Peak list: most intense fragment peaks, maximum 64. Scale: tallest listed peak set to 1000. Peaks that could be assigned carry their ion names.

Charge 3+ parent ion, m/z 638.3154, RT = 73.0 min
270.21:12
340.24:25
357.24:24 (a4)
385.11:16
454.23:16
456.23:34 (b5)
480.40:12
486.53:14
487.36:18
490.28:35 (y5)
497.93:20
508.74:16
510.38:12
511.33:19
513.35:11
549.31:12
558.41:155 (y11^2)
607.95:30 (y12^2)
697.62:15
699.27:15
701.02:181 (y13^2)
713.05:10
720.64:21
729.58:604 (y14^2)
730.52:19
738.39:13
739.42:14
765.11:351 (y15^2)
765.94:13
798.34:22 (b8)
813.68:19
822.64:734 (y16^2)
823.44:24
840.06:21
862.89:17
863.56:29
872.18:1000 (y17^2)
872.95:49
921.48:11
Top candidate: AVVDAGWVGHGM[+15.9949]QVGQTGK 0.99
PTMs: oxidation on M12 | Bonds covered: 8 of 18 | Observed mass: 1911.924 Da

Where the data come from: Sample conditions: organism: Bdellovibrio bacteriovorus; material: cells; extract: sucrose gradient top fraction (soluble cytosolic proteins); method: LTQ Orbitrap Velos, CID, 120 min stepped gradient. enzyme=trypsin. Peptide fragmentation: CID. Low-resolution MS/MS; allow 0.5 m/z on fragment masses.